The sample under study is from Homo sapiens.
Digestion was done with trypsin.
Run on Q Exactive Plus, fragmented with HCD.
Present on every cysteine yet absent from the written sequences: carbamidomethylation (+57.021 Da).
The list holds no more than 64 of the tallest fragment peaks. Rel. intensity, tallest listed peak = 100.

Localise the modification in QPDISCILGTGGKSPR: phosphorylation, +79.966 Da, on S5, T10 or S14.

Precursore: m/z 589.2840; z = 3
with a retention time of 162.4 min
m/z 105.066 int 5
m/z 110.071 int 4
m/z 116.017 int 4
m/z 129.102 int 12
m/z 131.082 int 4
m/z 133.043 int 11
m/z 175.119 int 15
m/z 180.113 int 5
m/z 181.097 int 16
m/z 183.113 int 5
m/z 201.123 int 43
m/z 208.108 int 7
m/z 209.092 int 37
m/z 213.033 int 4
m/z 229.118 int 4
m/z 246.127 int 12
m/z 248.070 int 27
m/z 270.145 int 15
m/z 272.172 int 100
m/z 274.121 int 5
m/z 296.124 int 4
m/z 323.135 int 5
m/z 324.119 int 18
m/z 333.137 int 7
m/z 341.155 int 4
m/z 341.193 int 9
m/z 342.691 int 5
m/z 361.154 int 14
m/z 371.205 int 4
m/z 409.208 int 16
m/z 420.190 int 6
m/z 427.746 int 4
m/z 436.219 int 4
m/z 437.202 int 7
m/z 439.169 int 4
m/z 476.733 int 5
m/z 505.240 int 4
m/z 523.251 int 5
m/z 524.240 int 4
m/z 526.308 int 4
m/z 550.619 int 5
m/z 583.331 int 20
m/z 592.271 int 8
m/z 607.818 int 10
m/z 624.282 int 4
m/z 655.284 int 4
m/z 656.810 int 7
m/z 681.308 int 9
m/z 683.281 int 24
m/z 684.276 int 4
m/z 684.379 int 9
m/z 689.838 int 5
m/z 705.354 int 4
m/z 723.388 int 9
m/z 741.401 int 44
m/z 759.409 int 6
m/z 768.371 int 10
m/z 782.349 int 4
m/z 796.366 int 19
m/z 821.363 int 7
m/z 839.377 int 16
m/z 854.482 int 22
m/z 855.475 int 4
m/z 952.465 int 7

What is seen for y6²⁺ at 341.155, y3 at 439.169 and y6 at 681.308 fits S14 and does not fit T10. The evidence from y6 at 681.308, y8 at 839.377 and y9 at 952.465 fits S14 and not S5. The peptide is QPDISCILGTGGKS[+79.9663]PR; the site is S14.

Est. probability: 0.99
Peak labels: 175.119: y1 +R, 272.172: y2 +P, 439.169: y3 +S[+79.9663], 624.282: y5 +GK, 681.308: y6 +G, 341.155: y6²⁺, 782.349: y7 +T, 839.377: y8 +G, 420.190: y8²⁺, 952.465: y9 +L, 476.733: y9²⁺, 656.810: y12²⁺ +SCI, 796.366: b15²⁺, 341.193: y3-H3PO4, 526.308: y5-H3PO4, 583.331: y6-H3PO4, 684.379: y7-H3PO4, 342.691: y7-H3PO4²⁺, 741.401: y8-H3PO4, 821.363: y8-H2O, 371.205: y8-H3PO4²⁺, 854.482: y9-H3PO4, 427.746: y9-H3PO4²⁺, 607.818: y12-H3PO4²⁺, 208.108: b2-H2O, 209.092: b2-NH3, 323.135: b3-H2O, 324.119: b3-NH3, 436.219: b4-H2O, 437.202: b4-NH3, 523.251: b5-H2O, 524.240: b5-NH3, 683.281: b6-H2O, 684.276: b6-NH3, 183.113: internal IS-H2O, 201.123: internal IS, 229.118: internal DI, 246.127: internal CI-CO, 248.070: internal SC, 274.121: internal CI, 361.154: internal ISC, 133.043: C(cam) immonium